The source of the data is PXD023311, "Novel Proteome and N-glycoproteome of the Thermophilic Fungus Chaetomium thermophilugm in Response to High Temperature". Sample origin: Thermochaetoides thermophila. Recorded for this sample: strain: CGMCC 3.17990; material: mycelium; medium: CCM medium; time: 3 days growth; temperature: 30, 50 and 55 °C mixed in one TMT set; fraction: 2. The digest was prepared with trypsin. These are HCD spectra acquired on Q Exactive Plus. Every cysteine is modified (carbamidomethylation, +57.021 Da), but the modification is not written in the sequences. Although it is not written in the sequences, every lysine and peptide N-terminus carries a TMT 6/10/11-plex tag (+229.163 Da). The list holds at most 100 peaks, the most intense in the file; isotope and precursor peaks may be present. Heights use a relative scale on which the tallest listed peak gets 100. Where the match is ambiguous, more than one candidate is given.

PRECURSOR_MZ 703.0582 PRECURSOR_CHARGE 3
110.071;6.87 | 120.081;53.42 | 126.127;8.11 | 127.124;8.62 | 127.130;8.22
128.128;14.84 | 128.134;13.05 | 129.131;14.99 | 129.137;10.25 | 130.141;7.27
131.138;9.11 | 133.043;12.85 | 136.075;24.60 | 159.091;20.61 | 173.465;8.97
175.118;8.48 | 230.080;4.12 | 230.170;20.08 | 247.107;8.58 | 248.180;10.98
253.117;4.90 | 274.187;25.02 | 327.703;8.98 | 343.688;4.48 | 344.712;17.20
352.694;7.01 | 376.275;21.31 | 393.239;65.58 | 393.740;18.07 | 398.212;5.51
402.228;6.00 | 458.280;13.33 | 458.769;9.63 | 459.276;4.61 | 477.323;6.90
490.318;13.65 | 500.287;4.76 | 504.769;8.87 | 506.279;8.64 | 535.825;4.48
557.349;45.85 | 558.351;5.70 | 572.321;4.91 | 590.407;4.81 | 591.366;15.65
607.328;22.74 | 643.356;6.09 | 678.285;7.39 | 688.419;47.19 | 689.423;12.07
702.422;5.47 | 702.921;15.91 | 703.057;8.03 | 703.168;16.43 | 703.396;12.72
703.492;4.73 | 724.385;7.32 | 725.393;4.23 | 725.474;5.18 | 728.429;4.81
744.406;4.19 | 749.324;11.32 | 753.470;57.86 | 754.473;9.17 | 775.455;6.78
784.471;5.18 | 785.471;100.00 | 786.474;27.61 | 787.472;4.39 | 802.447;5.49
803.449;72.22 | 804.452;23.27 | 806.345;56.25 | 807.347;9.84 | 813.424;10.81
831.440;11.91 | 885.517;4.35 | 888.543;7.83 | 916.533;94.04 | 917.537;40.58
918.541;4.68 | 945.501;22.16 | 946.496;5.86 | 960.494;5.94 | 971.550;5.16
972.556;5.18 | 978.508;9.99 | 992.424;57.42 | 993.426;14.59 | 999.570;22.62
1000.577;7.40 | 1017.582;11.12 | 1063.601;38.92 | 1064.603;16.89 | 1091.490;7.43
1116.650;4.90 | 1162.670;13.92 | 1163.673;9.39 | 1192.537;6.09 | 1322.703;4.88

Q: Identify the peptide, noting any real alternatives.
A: FETPVLFVCPPTNK [99%]

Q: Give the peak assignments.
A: y1 +K (376.28), y2 +N (490.32), y3 +T (591.37), y4 +P (688.42), y4++ (344.71), y5 +P (785.47), y5++ (393.24), y6 +C (945.50), b2 +FE (506.28), b3 +T (607.33), b5 +PV (803.45), b6 +L (916.53), b7 +F (1063.60), b8 +V (1162.67), b9 +C (1322.70), a5 (775.46), a6 (888.54), prec+++ (703.06), imm F (120.08), imm C(cam) (133.04), cleaved tag (230.17), reporter ion (126.13), reporter ion (127.12), reporter ion (127.13), reporter ion (128.13), reporter ion (128.13), reporter ion (129.13), reporter ion (129.14), reporter ion (130.14), reporter ion (131.14), y5++ isotope (393.74), y4 isotope (689.42), prec+++ isotope (703.40), y5 isotope (786.47), y5 2nd isotope (787.47), b5 isotope (804.45), b6 isotope (917.54), b6 2nd isotope (918.54), y6 isotope (946.50), b7 isotope (1064.60), b8 isotope (1163.67)
Probably mixed in: LDVPVYTVWGACEDVR (3+, m/z 703.36): y1 (175.12), y2 (274.19), b2 (458.28), b3 (557.35), y5 (678.29), y6 (749.32), b5 (753.47), y7 (806.35), y8 (992.42), b7 (1017.58), y9 (1091.49), b8 (1116.65), y10 (1192.54)